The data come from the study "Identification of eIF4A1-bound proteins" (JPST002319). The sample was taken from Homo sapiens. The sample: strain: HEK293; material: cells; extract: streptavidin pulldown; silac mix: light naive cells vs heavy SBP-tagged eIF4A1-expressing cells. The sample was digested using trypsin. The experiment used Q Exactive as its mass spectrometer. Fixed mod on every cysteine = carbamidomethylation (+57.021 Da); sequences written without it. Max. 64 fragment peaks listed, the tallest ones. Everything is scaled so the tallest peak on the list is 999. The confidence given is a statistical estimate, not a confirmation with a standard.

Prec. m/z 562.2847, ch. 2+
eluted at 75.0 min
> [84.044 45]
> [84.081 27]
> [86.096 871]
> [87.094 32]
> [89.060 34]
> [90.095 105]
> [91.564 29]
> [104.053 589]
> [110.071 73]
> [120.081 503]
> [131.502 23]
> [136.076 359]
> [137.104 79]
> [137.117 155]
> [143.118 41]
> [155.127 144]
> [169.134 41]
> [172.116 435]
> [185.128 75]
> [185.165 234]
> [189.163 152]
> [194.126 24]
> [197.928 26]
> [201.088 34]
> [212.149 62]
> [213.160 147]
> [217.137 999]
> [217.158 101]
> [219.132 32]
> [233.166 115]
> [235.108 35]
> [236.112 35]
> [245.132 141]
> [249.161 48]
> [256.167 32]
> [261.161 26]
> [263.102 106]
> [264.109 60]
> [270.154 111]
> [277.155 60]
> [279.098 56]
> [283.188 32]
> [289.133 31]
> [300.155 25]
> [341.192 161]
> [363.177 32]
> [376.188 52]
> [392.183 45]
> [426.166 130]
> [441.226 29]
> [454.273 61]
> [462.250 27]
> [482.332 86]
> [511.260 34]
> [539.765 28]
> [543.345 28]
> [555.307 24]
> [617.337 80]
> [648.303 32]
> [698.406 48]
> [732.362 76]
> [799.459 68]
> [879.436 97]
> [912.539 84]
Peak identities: y1 +K[Label:13C(6)15N(2)] 155.127 | y2 +D 270.154 | y3 +A 341.192 | y4 +L 454.273 | y5 +Y 617.337 | y6 +D 732.362 | y7 +F 879.436 | b2 +ML 245.132 | y1-H2O 137.117 | a2 217.137 | internal-LA 185.128 | internal-LF-CO 233.166 | internal-FD-CO 235.108 | internal-YL-CO 249.161 | internal-LF 261.161 | internal-FD 263.102 | internal-YL 277.155 | internal-DY 279.098 | internal-LAD 300.155 | internal-LFD 376.188 | internal-DYL 392.183 | internal-FDY 426.166 | imm. L/I 86.096 | imm. M 104.053 | imm. F 120.081 | imm. Y 136.076
Plausible peptides:
#1 MLFDYLADK[Label:13C(6)15N(2)]	90%
Modified residues: a heavy SILAC label on K9; Monoisotopic mass: 1122.5511 Da; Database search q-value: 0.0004; Protein: Eukaryotic translation initiation factor 3 subunit E (EIF3E, P60228); Organism: Homo sapiens; Precursor neutral mass: 1122.555 Da; Order not shown by the fragments: M1-L2